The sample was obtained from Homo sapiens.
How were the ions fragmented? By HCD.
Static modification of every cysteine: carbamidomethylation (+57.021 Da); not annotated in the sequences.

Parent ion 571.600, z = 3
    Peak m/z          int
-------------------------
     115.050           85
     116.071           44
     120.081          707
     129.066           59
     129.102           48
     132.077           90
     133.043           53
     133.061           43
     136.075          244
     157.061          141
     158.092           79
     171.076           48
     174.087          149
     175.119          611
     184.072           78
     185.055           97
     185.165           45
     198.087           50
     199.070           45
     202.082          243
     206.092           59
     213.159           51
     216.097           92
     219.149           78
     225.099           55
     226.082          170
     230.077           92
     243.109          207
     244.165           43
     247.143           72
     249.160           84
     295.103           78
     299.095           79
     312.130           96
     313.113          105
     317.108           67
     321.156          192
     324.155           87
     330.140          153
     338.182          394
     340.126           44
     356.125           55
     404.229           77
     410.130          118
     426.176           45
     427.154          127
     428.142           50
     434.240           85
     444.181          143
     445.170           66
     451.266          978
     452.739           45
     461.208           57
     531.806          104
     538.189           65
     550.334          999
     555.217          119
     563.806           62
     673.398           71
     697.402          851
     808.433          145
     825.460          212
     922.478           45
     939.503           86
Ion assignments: 175.119 -> y1 | 338.182 -> y2 | 451.266 -> y3 | 550.334 -> y4 | 697.402 -> y5 | 825.460 -> y6 | 939.503 -> y7 | 202.082 -> b2 | 330.140 -> b3 | 444.181 -> b4 | 158.092 -> y1-NH3 | 321.156 -> y2-NH3 | 434.240 -> y3-NH3 | 808.433 -> y6-NH3 | 922.478 -> y7-NH3 | 184.072 -> b2-H2O | 185.055 -> b2-NH3 | 312.130 -> b3-H2O | 313.113 -> b3-NH3 | 426.176 -> b4-H2O | 427.154 -> b4-NH3 | 555.217 -> b5-NH3 | 174.087 -> a2 | 185.165 -> internal-VL-CO | 198.087 -> internal-SQ-H2O | 213.159 -> internal-VL | 216.097 -> internal-SQ | 219.149 -> internal-FV-CO | 230.077 -> internal-N(+0.98)N | 243.109 -> internal-QN | 247.143 -> internal-FV | 299.095 -> internal-SN(+0.98)N-H2O | 317.108 -> internal-SN(+0.98)N | 445.170 -> internal-NQSN(+0.98) | 120.081 -> imm F | 136.075 -> imm Y
Call: NSQNQSN(+0.98)NQFVLYR
How sure: low
Other candidates: NSQNQ(+0.98)SNNQFVLYR [very low]; NSQNQSNNQFVLYR selected as M+1 [very low]; NSQN(+0.98)QSNNQFVLYR [very low]
Measured neutral mass: 1711.778 Da